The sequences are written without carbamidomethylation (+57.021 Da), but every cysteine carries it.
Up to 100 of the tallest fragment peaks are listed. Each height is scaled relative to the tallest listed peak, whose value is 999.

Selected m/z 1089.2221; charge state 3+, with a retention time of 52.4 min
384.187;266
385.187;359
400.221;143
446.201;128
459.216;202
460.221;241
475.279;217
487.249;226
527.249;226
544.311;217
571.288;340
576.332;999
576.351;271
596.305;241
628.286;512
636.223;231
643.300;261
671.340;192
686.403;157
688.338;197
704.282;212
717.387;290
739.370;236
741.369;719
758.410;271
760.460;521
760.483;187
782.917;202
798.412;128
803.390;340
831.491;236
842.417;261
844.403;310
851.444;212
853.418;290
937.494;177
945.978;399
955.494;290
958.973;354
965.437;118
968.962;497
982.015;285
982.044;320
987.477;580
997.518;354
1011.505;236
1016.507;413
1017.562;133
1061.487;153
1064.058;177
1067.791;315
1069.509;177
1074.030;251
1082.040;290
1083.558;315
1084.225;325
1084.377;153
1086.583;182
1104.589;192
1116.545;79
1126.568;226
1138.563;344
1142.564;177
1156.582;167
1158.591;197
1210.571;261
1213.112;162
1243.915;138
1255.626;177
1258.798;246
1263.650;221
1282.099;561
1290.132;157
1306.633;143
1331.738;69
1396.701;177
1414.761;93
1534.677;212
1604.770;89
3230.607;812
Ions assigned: 475.279 -> y4; 576.332 -> y5; 760.460 -> y7; 831.491 -> y8; 1017.562 -> y10; 1104.589 -> y11; 1331.738 -> y14; 945.978 -> y19++; 527.249 -> b6; 628.286 -> b7; 741.369 -> b8; 842.417 -> b9; 955.494 -> b10; 1604.770 -> b16; 1086.583 -> y11-H2O; 1414.761 -> y15-H2O; 937.494 -> b10-H2O; 1083.558 -> p-NH3+++; 459.216 -> int. TQTQ
Shortlist:
#1 APDAATTLTLDAYATQTQTGGLSDAAALTNTLK | 90%
Mods: none
Molecular formula: C139H229N37O53
Monoisotopic mass: 3264.6361 Da
Error: +2.5 ppm
Cleavages seen: 14 of 32
Taxon: Caulobacter vibrioides
Observed mass: 3264.644 Da
Residues the ladder does not order: A1-T6, D11-A14, T15-Q16, T17-T19, G20-L22, D24-A25, A27-L28, N30-K33

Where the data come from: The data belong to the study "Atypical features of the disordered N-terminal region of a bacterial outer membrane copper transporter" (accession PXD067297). Sample source (organism): Caulobacter vibrioides NA1000. Experimental condition: strain: NA1000; medium: PYE. The protease used was trypsin. Data acquired on timsTOF Pro.